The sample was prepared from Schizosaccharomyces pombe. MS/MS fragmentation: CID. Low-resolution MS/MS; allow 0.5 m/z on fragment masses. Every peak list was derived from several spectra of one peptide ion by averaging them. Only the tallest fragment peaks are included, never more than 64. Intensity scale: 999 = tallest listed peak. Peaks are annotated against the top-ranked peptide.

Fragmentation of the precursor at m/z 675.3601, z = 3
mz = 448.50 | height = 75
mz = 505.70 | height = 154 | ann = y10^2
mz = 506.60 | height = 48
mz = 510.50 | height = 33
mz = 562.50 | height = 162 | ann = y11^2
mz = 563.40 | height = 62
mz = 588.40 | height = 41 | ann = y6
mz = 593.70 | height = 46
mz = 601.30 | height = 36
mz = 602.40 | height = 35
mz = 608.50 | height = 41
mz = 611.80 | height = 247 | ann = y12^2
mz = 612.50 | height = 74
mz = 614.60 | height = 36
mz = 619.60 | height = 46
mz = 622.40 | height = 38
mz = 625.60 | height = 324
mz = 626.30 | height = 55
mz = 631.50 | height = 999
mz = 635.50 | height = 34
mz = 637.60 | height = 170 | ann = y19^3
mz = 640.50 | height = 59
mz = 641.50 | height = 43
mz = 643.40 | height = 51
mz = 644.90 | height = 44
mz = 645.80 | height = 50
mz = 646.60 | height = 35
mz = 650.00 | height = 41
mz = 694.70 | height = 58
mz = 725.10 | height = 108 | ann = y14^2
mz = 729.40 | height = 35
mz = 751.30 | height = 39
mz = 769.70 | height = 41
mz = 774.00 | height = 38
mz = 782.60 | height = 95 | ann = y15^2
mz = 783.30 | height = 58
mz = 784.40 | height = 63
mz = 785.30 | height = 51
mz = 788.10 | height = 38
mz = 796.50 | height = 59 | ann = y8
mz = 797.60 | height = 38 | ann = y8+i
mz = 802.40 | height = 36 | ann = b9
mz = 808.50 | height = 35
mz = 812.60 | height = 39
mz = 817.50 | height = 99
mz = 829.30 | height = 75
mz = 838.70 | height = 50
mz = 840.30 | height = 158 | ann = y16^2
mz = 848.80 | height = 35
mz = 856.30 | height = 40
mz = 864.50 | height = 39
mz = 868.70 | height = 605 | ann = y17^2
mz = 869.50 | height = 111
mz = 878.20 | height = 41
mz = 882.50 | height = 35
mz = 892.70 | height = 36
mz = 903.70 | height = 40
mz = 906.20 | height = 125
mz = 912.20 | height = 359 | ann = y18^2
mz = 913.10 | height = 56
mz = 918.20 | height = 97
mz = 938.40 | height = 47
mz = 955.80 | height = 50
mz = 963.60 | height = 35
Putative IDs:
1) GGSSGDDLLVLDVHALGALSK (0.99)
Modifications: none
Molecular formula: C87H146N24O31
Theoretical neutral mass: 2023.0586 Da
Bonds covered: 11 of 20
Taxon: Schizosaccharomyces pombe